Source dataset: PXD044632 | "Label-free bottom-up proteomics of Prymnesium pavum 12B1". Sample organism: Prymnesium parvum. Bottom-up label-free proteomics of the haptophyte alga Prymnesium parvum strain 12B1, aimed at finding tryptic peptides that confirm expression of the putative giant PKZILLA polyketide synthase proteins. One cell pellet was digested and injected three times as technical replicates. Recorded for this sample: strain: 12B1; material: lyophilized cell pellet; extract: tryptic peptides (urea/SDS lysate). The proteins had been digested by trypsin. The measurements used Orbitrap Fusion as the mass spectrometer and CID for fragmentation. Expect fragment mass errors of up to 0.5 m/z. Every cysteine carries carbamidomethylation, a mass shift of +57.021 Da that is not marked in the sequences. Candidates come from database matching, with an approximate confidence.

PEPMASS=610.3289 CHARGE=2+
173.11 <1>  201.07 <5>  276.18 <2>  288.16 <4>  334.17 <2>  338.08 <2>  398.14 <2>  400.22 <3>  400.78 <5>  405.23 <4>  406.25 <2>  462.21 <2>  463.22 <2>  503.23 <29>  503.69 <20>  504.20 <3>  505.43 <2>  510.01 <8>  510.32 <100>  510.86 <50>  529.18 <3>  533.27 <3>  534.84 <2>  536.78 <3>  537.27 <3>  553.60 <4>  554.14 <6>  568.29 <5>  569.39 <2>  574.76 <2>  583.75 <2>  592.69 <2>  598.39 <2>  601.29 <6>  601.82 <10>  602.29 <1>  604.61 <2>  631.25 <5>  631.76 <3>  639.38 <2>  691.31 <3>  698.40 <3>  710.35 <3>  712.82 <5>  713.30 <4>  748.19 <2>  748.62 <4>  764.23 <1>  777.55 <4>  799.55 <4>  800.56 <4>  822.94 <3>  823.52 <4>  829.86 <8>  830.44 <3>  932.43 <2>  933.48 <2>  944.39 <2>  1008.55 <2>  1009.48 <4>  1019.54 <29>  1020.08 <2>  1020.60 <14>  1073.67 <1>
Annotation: 201.07: b2; 510.32: b5; 601.29: parent-18^2; 710.35: y6; 823.52: y7; 1019.54: y9
Leading candidate: TVPVIADDYVK
P(correct): 70%
Alternative assignments: another sequence or form (confidence 30%)
Precursor neutral mass: 1218.643 Da